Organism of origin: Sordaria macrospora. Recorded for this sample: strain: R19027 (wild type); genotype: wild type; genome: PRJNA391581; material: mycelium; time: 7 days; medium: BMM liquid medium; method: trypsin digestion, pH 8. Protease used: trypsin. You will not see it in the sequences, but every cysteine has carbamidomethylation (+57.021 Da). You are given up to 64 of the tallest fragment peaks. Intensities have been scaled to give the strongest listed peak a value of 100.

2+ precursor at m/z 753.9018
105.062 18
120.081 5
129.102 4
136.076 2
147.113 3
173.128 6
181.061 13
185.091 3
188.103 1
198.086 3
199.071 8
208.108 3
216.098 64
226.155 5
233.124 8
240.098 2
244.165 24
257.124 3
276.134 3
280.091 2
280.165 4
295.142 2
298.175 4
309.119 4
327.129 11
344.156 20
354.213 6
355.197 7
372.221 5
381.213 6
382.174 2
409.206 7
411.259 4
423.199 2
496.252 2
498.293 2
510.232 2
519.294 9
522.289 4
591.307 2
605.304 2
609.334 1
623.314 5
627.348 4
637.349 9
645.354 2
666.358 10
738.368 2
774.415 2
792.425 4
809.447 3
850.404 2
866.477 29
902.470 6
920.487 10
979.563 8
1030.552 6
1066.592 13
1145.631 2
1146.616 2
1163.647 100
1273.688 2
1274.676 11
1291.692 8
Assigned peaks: 120.081 [immonium F], 129.102 [y1-H2O], 147.113 [y1], 185.091 [int. PS], 188.103 [a2], 198.086 [b2-H2O], 199.071 [b2-NH3], 216.098 [b2], 226.155 [y2-H2O], 244.165 [y2], 257.124 [int. QQ], 276.134 [int. FQ], 280.165 [int. PSI-H2O], 295.142 [int. FF], 298.175 [int. PSI], 327.129 [b3-NH3], 344.156 [b3], 354.213 [y3-H2O], 355.197 [y3-NH3], 372.221 [y3], 382.174 [int. SFF], 411.259 [int. PSIL], 423.199 [b4-H2O], 498.293 [int. PSILS], 510.232 [b5-H2O], 519.294 [y4], 623.314 [b6-H2O], 637.349 [y11-H2O 2+], 666.358 [y5], 866.477 [y7], 979.563 [y8], 1066.592 [y9], 1145.631 [y10-H2O], 1146.616 [y10-NH3], 1163.647 [y10], 1273.688 [y11-H2O], 1274.676 [y11-NH3], 1291.692 [y11]
Best hit: SQQPSILSFFQPK - high
Modifications: none | Elemental formula: C70H107N17O20 | Share of listed intensity explained: 77% | Bonds covered: 10 of 12 | Measured neutral mass: 1505.789 Da